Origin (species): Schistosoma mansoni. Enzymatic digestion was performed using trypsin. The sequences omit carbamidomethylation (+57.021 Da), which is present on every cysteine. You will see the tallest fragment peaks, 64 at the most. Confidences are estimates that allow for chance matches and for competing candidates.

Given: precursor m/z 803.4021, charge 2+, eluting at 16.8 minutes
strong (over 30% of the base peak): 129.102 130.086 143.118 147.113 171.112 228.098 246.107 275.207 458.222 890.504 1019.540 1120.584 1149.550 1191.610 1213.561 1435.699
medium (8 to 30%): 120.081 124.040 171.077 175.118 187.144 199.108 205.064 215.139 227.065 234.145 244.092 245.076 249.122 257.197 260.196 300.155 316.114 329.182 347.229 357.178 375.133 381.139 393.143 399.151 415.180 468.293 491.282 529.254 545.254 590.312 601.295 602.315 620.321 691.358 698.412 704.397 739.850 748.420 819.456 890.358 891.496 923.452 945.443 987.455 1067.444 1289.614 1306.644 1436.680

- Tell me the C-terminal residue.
  The residue is lysine (K).

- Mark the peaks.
  147.113 is y1 | 275.207 is y2 | 491.282 is y4 | 620.321 is y5 | 748.420 is y6 | 819.456 is y7 | 1019.540 is y9 | 1120.584 is y10 | 1191.610 is y11 | 1306.644 is y12 | 1435.699 is y13 | 171.112 is b2 | 300.155 is b3 | 415.180 is b4 | 129.102 is y1-H2O | 130.086 is y1-NH3 | 257.197 is y2-H2O | 602.315 is y5-H2O | 1289.614 is y12-NH3 | 143.118 is a2 | 227.065 is int(ED-H2O) | 245.076 is int(ED) | 316.114 is int(EDA) | 329.182 is int(AKE)

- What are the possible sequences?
  AVEDATEAAKETDKK
Est. probability: 99%
Likely co-fragmented peptide: STGM[Oxidation]PEDM[Oxidation]QEHAIK (2+), giving 246.107 is b3 | 260.196 is y2 | 393.143 is b4 | 468.293 is y4 | 987.455 is y8